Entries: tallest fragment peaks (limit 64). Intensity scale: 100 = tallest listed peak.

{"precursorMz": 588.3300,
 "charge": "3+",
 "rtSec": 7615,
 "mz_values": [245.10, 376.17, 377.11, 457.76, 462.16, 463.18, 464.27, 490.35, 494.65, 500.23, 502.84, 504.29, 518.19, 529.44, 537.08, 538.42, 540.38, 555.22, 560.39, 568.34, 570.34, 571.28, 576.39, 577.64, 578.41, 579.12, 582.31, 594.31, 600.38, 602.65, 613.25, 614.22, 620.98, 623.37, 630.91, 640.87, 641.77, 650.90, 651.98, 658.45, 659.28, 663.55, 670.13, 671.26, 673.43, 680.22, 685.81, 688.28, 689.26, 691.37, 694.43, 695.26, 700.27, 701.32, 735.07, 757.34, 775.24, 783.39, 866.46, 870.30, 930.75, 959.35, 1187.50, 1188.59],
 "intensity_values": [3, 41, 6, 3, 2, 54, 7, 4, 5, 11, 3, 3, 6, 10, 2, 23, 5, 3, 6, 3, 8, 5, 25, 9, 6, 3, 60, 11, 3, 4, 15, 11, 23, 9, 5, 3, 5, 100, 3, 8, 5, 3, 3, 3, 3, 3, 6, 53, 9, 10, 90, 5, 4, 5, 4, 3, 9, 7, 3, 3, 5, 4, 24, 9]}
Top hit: SPFSVAVSPSLDLSK(+229.16)
ID confidence: very high, 99%
Close rivals: nothing close
PTMs: a TMT 6/10/11-plex tag on K15
Calculated monoisotopic mass: 1761.9716 Da
Explained intensity: 74%
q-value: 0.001
Protein match: Filamin-A (FLNA, P21333)
Residues: 959-973
Taxon: Homo sapiens
Stretches of unproven order: S1-V5, A6-V7, P9-S10
Fragment ions:
* 376.17 = y1
* 377.11 = y1 isotope
* 463.18 = y2
* 464.27 = y2 isotope
* 494.65 = y7++
* 500.23 = b5-H2O
* 518.19 = b5
* 529.44 = y8-H2O++
* 538.42 = y8++
* 576.39 = y3
* 582.31 = parent-H2O+++
* 594.31 = b12++
* 623.37 = y10++
* 641.77 = b13-H2O++
* 650.90 = b13++
* 688.28 = b7
* 689.26 = b7 isotope
* 691.37 = y4
* 694.43 = b14++
* 757.34 = b8-H2O
* 775.24 = b8
* 959.35 = b10
* 1187.50 = b12
* 1188.59 = b12 isotope

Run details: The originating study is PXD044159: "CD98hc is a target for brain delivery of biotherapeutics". Sample organism: Homo sapiens. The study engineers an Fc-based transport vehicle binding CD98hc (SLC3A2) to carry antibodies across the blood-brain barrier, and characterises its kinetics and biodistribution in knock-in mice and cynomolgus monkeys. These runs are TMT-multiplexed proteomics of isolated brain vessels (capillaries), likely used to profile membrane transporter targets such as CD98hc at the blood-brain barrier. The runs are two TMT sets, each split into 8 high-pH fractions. The protease used was trypsin. Instrument: Orbitrap Fusion, CID. Expect fragment mass errors of up to 0.5 m/z.